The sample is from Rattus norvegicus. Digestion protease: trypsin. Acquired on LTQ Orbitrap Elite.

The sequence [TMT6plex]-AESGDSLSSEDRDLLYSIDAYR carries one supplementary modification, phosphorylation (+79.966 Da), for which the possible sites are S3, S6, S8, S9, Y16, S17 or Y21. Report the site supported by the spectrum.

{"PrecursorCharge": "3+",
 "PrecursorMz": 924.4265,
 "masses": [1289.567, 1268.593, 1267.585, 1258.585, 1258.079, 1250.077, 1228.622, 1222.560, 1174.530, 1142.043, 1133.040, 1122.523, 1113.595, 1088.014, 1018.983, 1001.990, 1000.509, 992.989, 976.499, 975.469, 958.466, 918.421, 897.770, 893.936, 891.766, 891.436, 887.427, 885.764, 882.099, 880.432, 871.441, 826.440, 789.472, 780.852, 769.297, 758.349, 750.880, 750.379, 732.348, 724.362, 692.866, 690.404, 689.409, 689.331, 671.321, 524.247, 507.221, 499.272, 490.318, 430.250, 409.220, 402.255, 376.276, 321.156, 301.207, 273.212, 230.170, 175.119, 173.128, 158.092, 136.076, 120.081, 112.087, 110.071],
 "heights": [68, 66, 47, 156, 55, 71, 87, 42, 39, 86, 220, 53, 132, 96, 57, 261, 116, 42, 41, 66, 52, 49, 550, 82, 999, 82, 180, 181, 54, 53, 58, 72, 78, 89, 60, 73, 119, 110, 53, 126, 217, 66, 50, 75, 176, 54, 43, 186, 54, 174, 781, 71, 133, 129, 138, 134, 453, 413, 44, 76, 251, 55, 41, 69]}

The peptide is [TMT6plex]-AES[Phospho]GDSLSSEDRDLLYSIDAYR; the site is S3. Judged by b5 at 769.297, y17++ at 1001.990 and y19++ at 1088.014, the fit is to S3 and not to S6. Agreement with b5 at 769.297, y17++ at 1001.990 and y19++ at 1088.014 is found for S3 but not for S8. b5 at 769.297, y17++ at 1001.990 and y19++ at 1088.014 can be matched with the modification on S3, but not with it on S9.

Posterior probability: 99%
Fragment assignments:
175.119 y1
409.220 y3
524.247 y4
724.362 y6
887.427 y7
1000.509 y8
1113.595 y9
1228.622 y10
692.866 y11++
750.379 y12++
958.466 y16++
1001.990 y17++
1088.014 y19++
301.207 b1
430.250 b2
769.297 b5
158.092 y1-NH3
321.156 y2-NH3
507.221 y4-NH3
992.989 y17-H2O++
1122.523 y20-H3PO4++
499.272 b3-H3PO4
671.321 b5-H3PO4
758.349 b6-H3PO4
871.441 b7-H3PO4
1289.567 b11-H3PO4
780.852 b13-H3PO4++
893.936 b15-H3PO4++
975.469 b16-H3PO4++
1018.983 b17-H3PO4++
1133.040 b19-H3PO4++
273.212 a1
402.255 a2
891.766 parent-H3PO4+++
918.421 parent-H2O+++
112.087 imm R-NH3
136.076 imm Y
230.170 intact tag
750.880 y12++ isotope